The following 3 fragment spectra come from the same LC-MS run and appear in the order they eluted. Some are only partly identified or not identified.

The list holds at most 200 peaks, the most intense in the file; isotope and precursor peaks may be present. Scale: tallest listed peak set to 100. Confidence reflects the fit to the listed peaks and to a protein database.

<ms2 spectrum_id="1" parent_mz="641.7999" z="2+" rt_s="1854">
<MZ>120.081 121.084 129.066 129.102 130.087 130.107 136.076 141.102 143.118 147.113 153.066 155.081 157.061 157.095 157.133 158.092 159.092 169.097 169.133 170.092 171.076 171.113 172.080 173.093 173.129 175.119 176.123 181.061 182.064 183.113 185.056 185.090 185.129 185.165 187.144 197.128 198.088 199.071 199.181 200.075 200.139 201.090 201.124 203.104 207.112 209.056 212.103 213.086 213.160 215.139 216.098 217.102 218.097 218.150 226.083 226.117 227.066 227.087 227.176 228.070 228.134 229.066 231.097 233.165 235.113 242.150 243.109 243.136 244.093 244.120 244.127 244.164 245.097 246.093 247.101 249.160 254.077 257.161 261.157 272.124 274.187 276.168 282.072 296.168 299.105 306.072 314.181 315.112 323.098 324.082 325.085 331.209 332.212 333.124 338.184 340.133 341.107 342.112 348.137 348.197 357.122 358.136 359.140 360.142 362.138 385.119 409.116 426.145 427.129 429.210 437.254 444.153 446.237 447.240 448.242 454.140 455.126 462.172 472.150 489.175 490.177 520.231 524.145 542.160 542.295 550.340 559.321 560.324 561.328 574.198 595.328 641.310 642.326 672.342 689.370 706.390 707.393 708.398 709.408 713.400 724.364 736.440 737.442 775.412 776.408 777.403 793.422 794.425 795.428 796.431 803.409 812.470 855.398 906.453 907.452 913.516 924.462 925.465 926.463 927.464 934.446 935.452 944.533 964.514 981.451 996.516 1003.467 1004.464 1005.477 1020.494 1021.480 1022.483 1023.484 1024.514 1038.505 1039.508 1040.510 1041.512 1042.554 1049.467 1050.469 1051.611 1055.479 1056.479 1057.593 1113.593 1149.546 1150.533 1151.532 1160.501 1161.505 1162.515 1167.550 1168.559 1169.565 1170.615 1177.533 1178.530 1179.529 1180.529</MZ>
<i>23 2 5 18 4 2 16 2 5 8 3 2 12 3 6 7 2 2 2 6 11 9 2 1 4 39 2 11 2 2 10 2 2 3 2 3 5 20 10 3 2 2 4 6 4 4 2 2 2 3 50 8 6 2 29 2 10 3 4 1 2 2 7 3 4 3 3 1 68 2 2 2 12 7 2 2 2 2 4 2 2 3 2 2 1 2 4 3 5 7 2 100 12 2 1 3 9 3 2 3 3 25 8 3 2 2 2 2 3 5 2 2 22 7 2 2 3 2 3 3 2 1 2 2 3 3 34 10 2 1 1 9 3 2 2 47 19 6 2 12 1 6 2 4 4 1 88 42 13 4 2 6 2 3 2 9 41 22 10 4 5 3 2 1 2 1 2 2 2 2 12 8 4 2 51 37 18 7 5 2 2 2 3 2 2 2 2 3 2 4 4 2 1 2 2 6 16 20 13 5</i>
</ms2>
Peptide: NENMSFLDGVR selected as M+1
Conf.: very high, 99%
Alternatives: none close
Annotation: 175.119 [y1] | 274.187 [y2] | 331.209 [y3] | 446.237 [y4] | 559.321 [y5] | 706.390 [y6] | 793.422 [y7] | 924.462 [y8] | 1038.505 [y9] | 1167.550 [y10] | 244.093 [b2] | 358.136 [b3] | 489.175 [b4] | 158.092 [y1-NH3] | 257.161 [y2-NH3] | 314.181 [y3-NH3] | 429.210 [y4-NH3] | 542.295 [y5-NH3] | 775.412 [y7-H2O] | 906.453 [y8-H2O] | 1020.494 [y9-H2O] | 1021.480 [y9-NH3] | 1149.546 [y10-H2O] | 226.083 [b2-H2O] | 227.066 [b2-NH3] | 341.107 [b3-NH3] | 472.150 [b4-NH3] | 216.098 [a2] | 129.102 [int(GV-CO)] | 157.095 [int(GV)] | 218.097 [int(NM-CO)] | 246.093 [int(NM)] | 272.124 [int(DGV)] | 315.112 [int(NMS-H2O)] | 333.124 [int(NMS)] | 120.081 [F immonium] | 121.084 [F immonium 13C] | 130.107 [int(GV-CO) 13C] | 176.123 [y1 13C] | 217.102 [a2 13C] | 227.087 [b2-H2O 13C] | 228.070 [b2-NH3 13C] | 332.212 [y3 13C] | 342.112 [b3-NH3 13C] | 359.140 [b3 13C] | 360.142 [b3 13C2] | 447.240 [y4 13C] | 448.242 [y4 13C2] | 490.177 [b4 13C] | 560.324 [y5 13C] | 561.328 [y5 13C2] | 707.393 [y6 13C] | 708.398 [y6 13C2] | 709.408 [y6 13C3] | 794.425 [y7 13C] | 795.428 [y7 13C2] | 796.431 [y7 13C3] | 907.452 [y8-H2O 13C] | 925.465 [y8 13C] | 926.463 [y8 13C2] | 927.464 [y8 13C3] | 1022.483 [y9-NH3 13C] | 1023.484 [y9-NH3 13C2] | 1039.508 [y9 13C] | 1040.510 [y9 13C2] | 1041.512 [y9 13C3] | 1168.559 [y10 13C] | 1169.565 [y10 13C2]

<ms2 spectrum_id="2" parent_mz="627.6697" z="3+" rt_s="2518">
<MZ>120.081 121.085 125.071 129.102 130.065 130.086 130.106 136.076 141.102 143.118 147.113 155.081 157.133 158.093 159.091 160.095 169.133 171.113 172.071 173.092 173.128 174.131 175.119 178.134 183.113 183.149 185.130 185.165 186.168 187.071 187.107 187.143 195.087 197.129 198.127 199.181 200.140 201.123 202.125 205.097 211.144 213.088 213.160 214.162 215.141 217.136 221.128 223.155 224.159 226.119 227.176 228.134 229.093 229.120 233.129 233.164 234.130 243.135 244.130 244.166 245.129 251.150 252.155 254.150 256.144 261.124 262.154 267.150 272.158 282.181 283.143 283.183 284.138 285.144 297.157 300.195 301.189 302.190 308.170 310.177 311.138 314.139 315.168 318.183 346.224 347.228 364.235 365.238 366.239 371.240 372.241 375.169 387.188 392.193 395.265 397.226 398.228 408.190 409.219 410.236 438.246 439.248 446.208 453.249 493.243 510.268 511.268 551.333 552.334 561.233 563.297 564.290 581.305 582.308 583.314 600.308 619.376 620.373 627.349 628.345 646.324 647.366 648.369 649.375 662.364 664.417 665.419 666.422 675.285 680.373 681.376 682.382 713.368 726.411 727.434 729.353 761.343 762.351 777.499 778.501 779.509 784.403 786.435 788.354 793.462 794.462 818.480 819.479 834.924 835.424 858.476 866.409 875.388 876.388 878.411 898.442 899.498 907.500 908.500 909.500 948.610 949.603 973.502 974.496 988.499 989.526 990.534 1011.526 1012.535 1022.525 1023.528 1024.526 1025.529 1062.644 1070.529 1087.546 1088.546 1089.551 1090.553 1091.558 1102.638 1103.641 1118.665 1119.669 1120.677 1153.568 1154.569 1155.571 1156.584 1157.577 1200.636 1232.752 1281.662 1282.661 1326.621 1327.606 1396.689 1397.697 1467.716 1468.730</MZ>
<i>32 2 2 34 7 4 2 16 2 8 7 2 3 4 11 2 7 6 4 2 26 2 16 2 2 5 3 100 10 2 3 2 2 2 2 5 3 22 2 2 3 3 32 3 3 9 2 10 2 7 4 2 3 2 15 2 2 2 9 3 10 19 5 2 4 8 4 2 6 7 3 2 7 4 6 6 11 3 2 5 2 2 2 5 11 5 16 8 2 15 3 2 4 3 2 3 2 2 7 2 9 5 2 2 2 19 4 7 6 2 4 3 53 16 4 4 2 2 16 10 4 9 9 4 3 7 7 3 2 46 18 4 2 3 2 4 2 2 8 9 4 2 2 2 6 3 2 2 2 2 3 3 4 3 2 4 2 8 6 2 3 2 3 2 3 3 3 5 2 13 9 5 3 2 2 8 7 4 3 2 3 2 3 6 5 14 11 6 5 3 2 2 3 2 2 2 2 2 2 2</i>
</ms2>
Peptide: LVSLADKMDNIVATFSR selected as M+1
Conf.: very high, 99%
Alternatives: none close
Annotation: 175.119 [y1] | 262.154 [y2] | 409.219 [y3] | 510.268 [y4] | 581.305 [y5] | 680.373 [y6] | 793.462 [y7] | 907.500 [y8] | 1022.525 [y9] | 1153.568 [y10] | 1281.662 [y11] | 1396.689 [y12] | 1467.716 [y13] | 213.160 [b2] | 300.195 [b3] | 727.434 [b7] | 858.476 [b8] | 973.502 [b9] | 1087.546 [b10] | 1200.636 [b11] | 158.093 [y1-NH3] | 392.193 [y3-NH3] | 493.243 [y4-NH3] | 563.297 [y5-H2O] | 662.364 [y6-H2O] | 282.181 [b3-H2O] | 395.265 [b4-H2O] | 1070.529 [b10-NH3] | 185.165 [a2] | 143.118 [int(VA-CO)] | 155.081 [int(AT-H2O)] | 157.133 [int(LA-CO)] | 171.113 [int(VA)] | 173.092 [int(AT)] | 173.128 [int(SL-CO)] | 183.113 [int(SL-H2O)] | 185.130 [int(LA)] | 187.071 [int(AD)] | 187.107 [int(VS)] | 200.140 [int(NI-CO)] | 201.123 [int(SL)] | 228.134 [int(NI)] | 244.130 [int(DK)] | 254.150 [int(SLA-H2O)] | 272.158 [int(SLA)] | 315.168 [int(ADK)] | 375.169 [int(DKM)] | 387.188 [int(SLAD)] | 446.208 [int(ADKM)] | 120.081 [F immonium] | 121.085 [F immonium 13C] | 174.131 [int(SL-CO) 13C] | 186.168 [a2 13C] | 202.125 [int(SL) 13C] | 214.162 [b2 13C] | 283.183 [b3-H2O 13C] | 511.268 [y4 13C] | 582.308 [y5 13C] | 583.314 [y5 13C2] | 681.376 [y6 13C] | 682.382 [y6 13C2] | 794.462 [y7 13C] | 908.500 [y8 13C] | 909.500 [y8 13C2] | 974.496 [b9 13C] | 1023.528 [y9 13C] | 1024.526 [y9 13C2] | 1025.529 [y9 13C3] | 1088.546 [b10 13C] | 1089.551 [b10 13C2] | 1090.553 [b10 13C3] | 1154.569 [y10 13C] | 1155.571 [y10 13C2] | 1156.584 [y10 13C3] | 1282.661 [y11 13C] | 1397.697 [y12 13C] | 1468.730 [y13 13C]

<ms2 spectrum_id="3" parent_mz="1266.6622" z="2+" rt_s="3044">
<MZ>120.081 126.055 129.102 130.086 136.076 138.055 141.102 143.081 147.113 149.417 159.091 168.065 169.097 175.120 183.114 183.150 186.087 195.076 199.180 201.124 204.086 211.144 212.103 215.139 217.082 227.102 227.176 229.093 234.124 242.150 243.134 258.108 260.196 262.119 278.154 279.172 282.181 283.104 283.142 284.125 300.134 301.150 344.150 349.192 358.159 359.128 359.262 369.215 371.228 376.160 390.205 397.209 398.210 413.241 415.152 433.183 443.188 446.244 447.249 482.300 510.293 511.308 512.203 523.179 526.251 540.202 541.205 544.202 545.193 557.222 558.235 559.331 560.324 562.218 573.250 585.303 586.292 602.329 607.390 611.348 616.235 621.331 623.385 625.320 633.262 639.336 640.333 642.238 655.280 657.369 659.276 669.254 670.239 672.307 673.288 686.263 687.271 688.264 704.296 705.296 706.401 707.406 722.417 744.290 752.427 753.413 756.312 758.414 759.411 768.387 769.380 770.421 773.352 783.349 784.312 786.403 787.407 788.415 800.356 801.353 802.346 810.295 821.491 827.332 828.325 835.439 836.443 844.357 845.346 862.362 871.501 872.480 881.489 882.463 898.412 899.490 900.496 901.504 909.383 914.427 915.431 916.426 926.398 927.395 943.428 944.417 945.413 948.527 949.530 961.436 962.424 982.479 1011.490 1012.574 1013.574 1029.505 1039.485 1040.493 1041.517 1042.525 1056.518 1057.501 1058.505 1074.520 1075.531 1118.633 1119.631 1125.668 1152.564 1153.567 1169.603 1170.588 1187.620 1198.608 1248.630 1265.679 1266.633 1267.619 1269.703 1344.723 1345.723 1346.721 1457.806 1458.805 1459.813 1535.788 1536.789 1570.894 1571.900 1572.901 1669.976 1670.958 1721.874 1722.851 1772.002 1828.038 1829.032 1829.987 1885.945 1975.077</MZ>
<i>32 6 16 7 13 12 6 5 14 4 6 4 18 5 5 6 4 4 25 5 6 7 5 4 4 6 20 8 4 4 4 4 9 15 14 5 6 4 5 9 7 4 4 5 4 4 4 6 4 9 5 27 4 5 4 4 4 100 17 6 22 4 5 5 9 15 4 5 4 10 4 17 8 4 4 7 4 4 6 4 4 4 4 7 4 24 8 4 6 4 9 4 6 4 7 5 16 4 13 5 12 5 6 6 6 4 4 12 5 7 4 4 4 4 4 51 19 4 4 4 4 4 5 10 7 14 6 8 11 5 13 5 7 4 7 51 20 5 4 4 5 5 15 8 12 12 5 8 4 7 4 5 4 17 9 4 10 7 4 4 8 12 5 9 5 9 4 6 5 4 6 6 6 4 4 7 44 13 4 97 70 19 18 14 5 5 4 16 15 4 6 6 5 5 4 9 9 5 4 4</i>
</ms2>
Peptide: AAQGN[Deamidated]NFGTVLIPEGLIEFIPAMK selected as M+1
Conf.: low, 50%
Alternatives: AAQ[Deamidated]GNNFGTVLIPEGLIEFIPAMK selected as M+1 - very low, 25%; AAQGNN[Deamidated]FGTVLIPEGLIEFIPAMK selected as M+1 - very low, 20%
Annotation (first sequence): 147.113 [y1] | 278.154 [y2] | 349.192 [y3] | 446.244 [y4] | 559.331 [y5] | 706.401 [y6] | 835.439 [y7] | 948.527 [y8] | 1118.633 [y10] | 1344.723 [y12] | 1457.806 [y13] | 1570.894 [y14] | 1669.976 [y15] | 1828.038 [y17] | 1975.077 [y18] | 143.081 [b2] | 443.188 [b5] | 557.222 [b6] | 704.296 [b7] | 862.362 [b9] | 961.436 [b10] | 1074.520 [b11] | 1187.620 [b12] | 129.102 [y1-H2O] | 130.086 [y1-NH3] | 540.202 [b6-NH3] | 687.271 [b7-NH3] | 744.290 [b8-NH3] | 844.357 [b9-H2O] | 845.346 [b9-NH3] | 943.428 [b10-H2O] | 944.417 [b10-NH3] | 1056.518 [b11-H2O] | 1057.501 [b11-NH3] | 1169.603 [b12-H2O] | 1170.588 [b12-NH3] | 141.102 [int(PA-CO)] | 169.097 [int(PA)] | 183.114 [int(TV-H2O)] | 183.150 [int(IP-CO)] | 186.087 [int(QG)] | 199.180 [int(LI-CO)] | 201.124 [int(TV)] | 211.144 [int(IP)] | 215.139 [int(IE-CO)] | 227.102 [int(PE)] | 227.176 [int(LI)] | 234.124 [int(NF-CO)] | 243.134 [int(IE)] | 262.119 [int(NF)] | 282.181 [int(IPA)] | 284.125 [int(PEG)] | 371.228 [int(GTVL)] | 390.205 [int(IEF)] | 397.209 [int(IPEG)] | 413.241 [int(EGLI)] | 510.293 [int(PEGLI)] | 639.336 [int(PEGLIE)] | 120.081 [F immonium] | 398.210 [int(IPEG) 13C] | 447.249 [y4 13C] | 541.205 [b6-NH3 13C] | 705.296 [b7 13C] | 707.406 [y6 13C] | 836.443 [y7 13C] | 945.413 [b10-NH3 13C] | 949.530 [y8 13C] | 1058.505 [b11-NH3 13C] | 1075.531 [b11 13C] | 1119.631 [y10 13C] | 1345.723 [y12 13C] | 1346.721 [y12 13C2] | 1458.805 [y13 13C] | 1459.813 [y13 13C2] | 1571.900 [y14 13C] | 1572.901 [y14 13C2] | 1829.032 [y17 13C]

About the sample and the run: The protease used was trypsin. Fragment spectra were generated by HCD and measured on Q Exactive HF.